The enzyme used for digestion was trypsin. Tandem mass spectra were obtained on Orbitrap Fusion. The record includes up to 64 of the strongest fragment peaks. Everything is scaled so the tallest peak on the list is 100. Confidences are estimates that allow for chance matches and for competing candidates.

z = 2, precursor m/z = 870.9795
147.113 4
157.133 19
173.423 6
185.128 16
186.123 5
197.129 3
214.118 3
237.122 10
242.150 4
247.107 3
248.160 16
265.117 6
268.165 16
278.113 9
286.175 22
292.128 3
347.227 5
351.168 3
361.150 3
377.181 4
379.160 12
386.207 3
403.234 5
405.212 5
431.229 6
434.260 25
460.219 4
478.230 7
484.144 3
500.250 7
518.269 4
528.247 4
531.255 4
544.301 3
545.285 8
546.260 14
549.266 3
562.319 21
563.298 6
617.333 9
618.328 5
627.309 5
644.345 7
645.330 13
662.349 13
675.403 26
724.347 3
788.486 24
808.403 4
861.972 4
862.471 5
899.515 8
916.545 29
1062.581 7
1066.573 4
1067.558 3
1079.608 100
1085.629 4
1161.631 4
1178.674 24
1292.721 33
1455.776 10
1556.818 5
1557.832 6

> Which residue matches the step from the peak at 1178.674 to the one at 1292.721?
The gap equals 114.047 and corresponds to asparagine (N), which has a residue mass of 114.043.

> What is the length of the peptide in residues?
Length: 15 residues.

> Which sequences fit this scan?
ALTYNVYQLLQSVTK (firm)

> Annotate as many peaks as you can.
y1 147.113 | y2 248.160 | y3 347.227 | y4 434.260 | y5 562.319 | y6 675.403 | y7 788.486 | y8 916.545 | y9 1079.608 | y10 1178.674 | y11 1292.721 | y12 1455.776 | y13 1556.818 | b2 185.128 | b3 286.175 | b6 662.349 | y8-NH3 899.515 | y9-NH3 1062.581 | b3-H2O 268.165 | b4-H2O 431.229 | b5-NH3 546.260 | b6-H2O 644.345 | b10-H2O 1161.631 | a2 157.133 | prec-H2O²⁺ 861.972 | prec-NH3²⁺ 862.471 | int NV-CO 186.123 | int NV 214.118 | int TY-CO 237.122 | int QL 242.150 | int TY-H2O 247.107 | int TY 265.117 | int YN 278.113 | int YQ 292.128 | int TYN-H2O 361.150 | int YNV 377.181 | int TYN 379.160 | int YQL 405.212 | int TYNV 478.230 | y13 isotope 1557.832

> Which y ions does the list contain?
y1, y2, y3, y4, y5, y6, y7, y8, y9, y10, y11, y12 and y13.

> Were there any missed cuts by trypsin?
The peptide contains none.

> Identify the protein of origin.
Glycosyl hydrolase family 65 central catalytic domain protein (CLOSTASPAR_01595, C0CX74, [Clostridium] asparagiforme), residues 329 to 343.

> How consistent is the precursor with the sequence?
Theory gives m/z 870.9802; the error is then -0.8 ppm.